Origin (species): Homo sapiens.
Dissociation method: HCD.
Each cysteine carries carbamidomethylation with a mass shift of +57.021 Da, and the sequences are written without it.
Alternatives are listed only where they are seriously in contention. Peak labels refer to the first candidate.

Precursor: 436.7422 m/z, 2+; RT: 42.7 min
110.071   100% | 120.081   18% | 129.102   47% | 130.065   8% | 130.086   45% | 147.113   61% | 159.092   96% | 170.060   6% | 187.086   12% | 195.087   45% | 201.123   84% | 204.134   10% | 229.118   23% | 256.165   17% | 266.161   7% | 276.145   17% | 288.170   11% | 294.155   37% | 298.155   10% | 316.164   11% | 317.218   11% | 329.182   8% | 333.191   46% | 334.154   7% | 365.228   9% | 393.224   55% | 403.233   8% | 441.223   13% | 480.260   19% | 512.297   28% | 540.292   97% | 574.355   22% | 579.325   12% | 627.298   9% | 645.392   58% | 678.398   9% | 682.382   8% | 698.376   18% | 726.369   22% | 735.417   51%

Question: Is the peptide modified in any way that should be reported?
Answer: None.

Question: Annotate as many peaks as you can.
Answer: y1 +K 147.113; y2 +W 333.191; y3 +F 480.260; y4 +V 579.325; y5 +V 678.398; y6 +G 735.417; b2 +HG 195.087; b3 +V 294.155; b4 +V 393.224; b5 +F 540.292; b6 +W 726.369; y1-H2O 129.102; y1-NH3 130.086; y2-NH3 316.164; b3-H2O 276.145; a3 266.161; a4 365.228; a5 512.297; a6 698.376; int GVV 256.165; int FW 334.154; int GVVF 403.233; H immonium 110.071; F immonium 120.081; W immonium 159.092

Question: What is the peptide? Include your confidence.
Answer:
1. HGVVFWK	0.99

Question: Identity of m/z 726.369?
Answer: Identity of m/z 726.369: b6 - the first 6 residues (HGVVFW), charge 1+.